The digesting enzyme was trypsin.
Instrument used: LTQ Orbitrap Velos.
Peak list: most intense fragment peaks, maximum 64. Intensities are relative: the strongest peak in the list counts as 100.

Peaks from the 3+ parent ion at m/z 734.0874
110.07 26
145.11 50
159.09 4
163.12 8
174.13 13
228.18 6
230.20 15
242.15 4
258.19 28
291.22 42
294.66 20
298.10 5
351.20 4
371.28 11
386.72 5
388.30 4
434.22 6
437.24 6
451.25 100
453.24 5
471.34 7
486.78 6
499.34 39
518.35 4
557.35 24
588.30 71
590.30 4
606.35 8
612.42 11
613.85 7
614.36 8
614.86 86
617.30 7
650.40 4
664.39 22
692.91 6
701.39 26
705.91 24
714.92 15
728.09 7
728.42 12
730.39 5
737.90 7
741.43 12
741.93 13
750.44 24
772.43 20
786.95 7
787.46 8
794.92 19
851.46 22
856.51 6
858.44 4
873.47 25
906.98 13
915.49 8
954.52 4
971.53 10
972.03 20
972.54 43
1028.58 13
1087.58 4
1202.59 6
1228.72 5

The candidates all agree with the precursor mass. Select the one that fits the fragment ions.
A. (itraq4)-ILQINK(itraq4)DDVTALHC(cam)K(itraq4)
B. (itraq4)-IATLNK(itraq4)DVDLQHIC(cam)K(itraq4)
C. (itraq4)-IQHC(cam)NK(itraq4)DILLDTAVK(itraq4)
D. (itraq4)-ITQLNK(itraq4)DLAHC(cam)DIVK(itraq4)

A, that is, (itraq4)-ILQINK(itraq4)DDVTALHC(cam)K(itraq4).

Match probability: 0.99
Peaks accounted for:
immonium H: 110.07
whole tag: 145.11
a(1)+: 230.20
int. LQ: 242.15
b(1)+: 258.19
y(1)+: 291.22
y(3)++: 294.66
int. HC(cam): 298.10
y(4)++: 351.20
b(2)+: 371.28
y(5)++: 386.72
y(2)-NH3+: 434.22
y(6)++: 437.24
y(2)+: 451.25
a(3)+: 471.34
y(7)++: 486.78
b(3)+: 499.34
b(7)++: 557.35
y(3)+: 588.30
b(8)-NH3++: 606.35
b(4)+: 612.42
b(8)++: 614.86
int. NK(itraq4)DD: 617.30
b(9)++: 664.39
y(4)+: 701.39
b(10)-H2O++: 705.91
b(10)++: 714.92
prec-H2O+++: 728.09
prec-NH3+++: 728.42
y(10)++: 737.90
b(11)-H2O++: 741.43
b(11)-H2O++ isotope: 741.93
b(11)++: 750.44
y(5)+: 772.43
y(11)++: 794.92
y(12)++: 851.46
y(6)+: 873.47
y(13)-NH3++: 906.98
y(13)++: 915.49
y(7)-H2O+: 954.52
y(14)++: 972.03
y(7)+: 972.54
y(9)+: 1202.59
b(8)+: 1228.72